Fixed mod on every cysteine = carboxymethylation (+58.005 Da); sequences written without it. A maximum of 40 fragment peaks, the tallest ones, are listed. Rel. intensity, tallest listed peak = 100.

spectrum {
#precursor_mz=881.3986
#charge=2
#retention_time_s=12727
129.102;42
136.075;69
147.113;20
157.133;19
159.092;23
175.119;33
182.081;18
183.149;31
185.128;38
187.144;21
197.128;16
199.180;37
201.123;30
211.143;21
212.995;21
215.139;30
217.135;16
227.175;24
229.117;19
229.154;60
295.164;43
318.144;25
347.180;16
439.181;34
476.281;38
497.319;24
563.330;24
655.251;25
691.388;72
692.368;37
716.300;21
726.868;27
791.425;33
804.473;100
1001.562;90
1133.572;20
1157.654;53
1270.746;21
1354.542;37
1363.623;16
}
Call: DKDDELSFM[+15.9949]EGAIIY
Certainty: moderate, 75%
Neutral mass: 1760.783 Da
Fragment assignments: [(136.08, "imm Y"), (295.16, "y2"), (1354.54, "b12"), (716.30, "b6"), (182.08, "y1")]

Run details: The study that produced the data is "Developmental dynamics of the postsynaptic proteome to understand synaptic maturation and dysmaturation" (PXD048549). The study's record names Callithrix jacchus and Mus musculus. Sample conditions: health: normal; time: adult; extract: postsynaptic density fraction. Enzyme used for proteolysis: trypsin. Acquisition: HCD on Q Exactive HF-X.